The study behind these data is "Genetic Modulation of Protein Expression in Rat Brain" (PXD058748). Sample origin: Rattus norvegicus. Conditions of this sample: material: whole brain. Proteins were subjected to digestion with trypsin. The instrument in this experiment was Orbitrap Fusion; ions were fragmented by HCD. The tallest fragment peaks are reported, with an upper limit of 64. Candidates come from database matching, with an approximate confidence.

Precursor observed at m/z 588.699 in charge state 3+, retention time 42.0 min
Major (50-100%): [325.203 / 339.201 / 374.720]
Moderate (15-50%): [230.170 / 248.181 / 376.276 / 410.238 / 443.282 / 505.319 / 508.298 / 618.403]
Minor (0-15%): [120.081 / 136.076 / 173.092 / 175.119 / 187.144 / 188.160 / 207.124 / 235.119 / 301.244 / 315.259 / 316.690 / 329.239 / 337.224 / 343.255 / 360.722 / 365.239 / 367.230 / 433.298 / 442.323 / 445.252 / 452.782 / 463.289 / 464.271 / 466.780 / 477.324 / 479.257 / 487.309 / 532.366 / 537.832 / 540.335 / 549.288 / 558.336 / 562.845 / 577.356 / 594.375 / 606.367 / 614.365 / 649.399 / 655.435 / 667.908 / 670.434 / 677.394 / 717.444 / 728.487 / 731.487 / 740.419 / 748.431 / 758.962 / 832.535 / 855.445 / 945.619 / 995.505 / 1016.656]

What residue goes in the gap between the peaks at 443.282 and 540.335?
For a gap of 97.053, the match is proline (P), with residue mass 97.053.

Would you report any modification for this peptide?
Yes. On the peptide: a TMT 6/10/11-plex tag on the N-terminus and a TMT 6/10/11-plex tag on K12.

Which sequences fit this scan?
(+229.16)-VNPHAALTLLEK(+229.16) (0.99)

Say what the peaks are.
376.28 → y1
505.32 → y2
618.40 → y3
731.49 → y4
832.54 → y5
945.62 → y6
1016.66 → y7
329.24 → b1
443.28 → b2
540.34 → b3
677.39 → b4
339.20 → b4²⁺
748.43 → b5
374.72 → b5²⁺
410.24 → b6²⁺
466.78 → b7²⁺
487.31 → y2-H2O
508.30 → b8-H2O²⁺
301.24 → a1
649.40 → a4
207.12 → internal PH-CO
235.12 → internal PH
230.17 → intact tag

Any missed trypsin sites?
None present.